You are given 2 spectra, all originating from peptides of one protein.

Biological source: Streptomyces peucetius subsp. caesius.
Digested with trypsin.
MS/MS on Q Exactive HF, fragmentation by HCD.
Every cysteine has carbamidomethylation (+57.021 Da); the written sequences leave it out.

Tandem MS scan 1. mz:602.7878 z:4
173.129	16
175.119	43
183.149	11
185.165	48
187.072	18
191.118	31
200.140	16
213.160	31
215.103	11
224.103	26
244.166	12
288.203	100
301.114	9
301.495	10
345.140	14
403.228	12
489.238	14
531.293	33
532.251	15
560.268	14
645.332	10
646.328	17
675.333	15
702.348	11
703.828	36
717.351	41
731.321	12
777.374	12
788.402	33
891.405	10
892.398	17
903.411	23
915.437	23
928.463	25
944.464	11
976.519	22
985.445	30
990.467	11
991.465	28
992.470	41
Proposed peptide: NGEGVHHIAFGTADVDADAQDIR 0.99
Annotation: 175.119 [y1 +R], 288.203 [y2 +I], 403.228 [y3 +D], 531.293 [y4 +Q], 717.351 [y6 +DA], 788.402 [y7 +A], 903.411 [y8 +D], 301.114 [b3 +NGE], 731.321 [b7], 915.437 [b9 +IA], 560.268 [b11^2 +FG], 703.828 [b14^2 +TAD], 985.445 [y9-17], 187.072 [internal GE], 215.103 [internal DV], 345.140 [internal GTAD]

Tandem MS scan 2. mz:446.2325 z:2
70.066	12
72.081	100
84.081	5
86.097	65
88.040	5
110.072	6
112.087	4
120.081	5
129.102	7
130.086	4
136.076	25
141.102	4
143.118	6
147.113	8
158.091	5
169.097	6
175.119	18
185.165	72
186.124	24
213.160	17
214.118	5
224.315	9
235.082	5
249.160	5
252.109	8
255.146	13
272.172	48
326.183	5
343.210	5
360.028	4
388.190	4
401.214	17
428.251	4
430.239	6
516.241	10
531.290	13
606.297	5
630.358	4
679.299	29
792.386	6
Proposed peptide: VLYDEPR 0.99
Annotation: 175.119 [y1 +R], 272.172 [y2 +P], 401.214 [y3 +E], 516.241 [y4 +D], 679.299 [y5 +Y], 792.386 [y6 +L], 213.160 [b2 +VL], 158.091 [y1-17], 255.146 [y2-17], 388.190 [y6-17^2], 185.165 [a2], 70.066 [imm(P)], 72.081 [imm(V)], 86.097 [imm(L/I)], 88.040 [imm(D)], 112.087 [imm(R-17)], 136.076 [imm(Y)]

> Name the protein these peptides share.
Methylmalonyl-CoA epimerase (mce, A0ABY6IBQ7).

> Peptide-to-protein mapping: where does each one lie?
NGEGVHHIAFGTADVDADAQDIR (78-100), VLYDEPR (106-112).

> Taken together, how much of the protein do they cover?
That is 30 of 142 residues, so 21%.